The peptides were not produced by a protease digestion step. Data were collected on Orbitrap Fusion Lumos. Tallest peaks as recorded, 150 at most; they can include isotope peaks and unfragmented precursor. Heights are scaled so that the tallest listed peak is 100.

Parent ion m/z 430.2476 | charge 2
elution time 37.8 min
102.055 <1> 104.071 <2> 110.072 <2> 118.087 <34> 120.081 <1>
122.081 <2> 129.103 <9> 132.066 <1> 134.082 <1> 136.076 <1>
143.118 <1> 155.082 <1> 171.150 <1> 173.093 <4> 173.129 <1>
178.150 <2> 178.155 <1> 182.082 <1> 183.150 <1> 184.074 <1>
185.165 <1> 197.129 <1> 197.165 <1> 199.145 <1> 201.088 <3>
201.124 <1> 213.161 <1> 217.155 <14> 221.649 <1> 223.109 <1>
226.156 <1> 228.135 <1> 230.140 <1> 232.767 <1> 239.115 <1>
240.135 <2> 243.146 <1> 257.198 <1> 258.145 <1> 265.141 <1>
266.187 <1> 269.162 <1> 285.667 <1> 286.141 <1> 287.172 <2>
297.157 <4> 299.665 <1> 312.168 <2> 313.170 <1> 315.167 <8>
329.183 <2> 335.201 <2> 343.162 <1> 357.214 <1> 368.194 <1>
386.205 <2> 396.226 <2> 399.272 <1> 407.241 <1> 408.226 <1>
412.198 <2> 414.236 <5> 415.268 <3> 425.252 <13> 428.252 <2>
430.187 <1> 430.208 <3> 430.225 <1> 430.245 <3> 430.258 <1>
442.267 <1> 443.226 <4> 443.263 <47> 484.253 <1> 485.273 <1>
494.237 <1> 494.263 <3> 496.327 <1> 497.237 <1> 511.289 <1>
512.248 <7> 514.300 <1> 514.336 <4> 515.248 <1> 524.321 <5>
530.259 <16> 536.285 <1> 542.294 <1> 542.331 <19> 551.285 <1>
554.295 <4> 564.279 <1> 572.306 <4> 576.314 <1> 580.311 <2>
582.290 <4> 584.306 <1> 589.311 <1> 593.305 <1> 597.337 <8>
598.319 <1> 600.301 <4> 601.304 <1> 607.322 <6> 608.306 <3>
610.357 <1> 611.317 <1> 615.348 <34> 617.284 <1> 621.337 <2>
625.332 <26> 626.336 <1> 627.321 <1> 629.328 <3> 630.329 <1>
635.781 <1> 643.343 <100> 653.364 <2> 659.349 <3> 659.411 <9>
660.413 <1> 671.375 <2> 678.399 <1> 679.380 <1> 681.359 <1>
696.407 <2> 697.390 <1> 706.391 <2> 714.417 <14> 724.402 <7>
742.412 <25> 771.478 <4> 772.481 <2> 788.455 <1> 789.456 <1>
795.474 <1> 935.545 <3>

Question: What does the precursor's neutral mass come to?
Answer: M = (m/z − 1.00728) × 2 = 858.481 Da.

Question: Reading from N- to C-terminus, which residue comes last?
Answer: It is valine (V).

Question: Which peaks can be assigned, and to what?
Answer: 118.087 -> y1 +V, 217.155 -> y2 +V, 659.411 -> y7, 788.455 -> y8 +E, 201.088 -> b2 +AE, 329.183 -> b3 +K, 386.205 -> b4 +G, 443.226 -> b5 +G, 530.259 -> b6 +S, 643.343 -> b7 +L, 742.412 -> b8 +V, 199.145 -> y2-H2O, 368.194 -> b4-H2O, 512.248 -> b6-H2O, 625.332 -> b7-H2O, 724.402 -> b8-H2O, 173.093 -> a2, 615.348 -> a7, 714.417 -> a8, 173.129 -> int SL-CO, 185.165 -> int LV-CO, 201.124 -> int SL, 213.161 -> int LV, 240.135 -> int EK-H2O, 243.146 -> int KGG, 258.145 -> int EK, 297.157 -> int EKG-H2O, 315.167 -> int EKG, 357.214 -> int GSLV, 102.055 -> Imm-E, 626.336 -> b7-H2O+i, 660.413 -> y7+i, 789.456 -> y8+i

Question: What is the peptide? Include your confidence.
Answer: AEKGGSLVV
Estimated probability: 0.99

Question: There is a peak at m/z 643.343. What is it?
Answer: At m/z 643.343 the ion is b7, which denotes the first 7 residues (AEKGGSL), charge 1+.

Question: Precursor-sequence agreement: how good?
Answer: Error -0.5 ppm vs. calculated m/z 430.2478.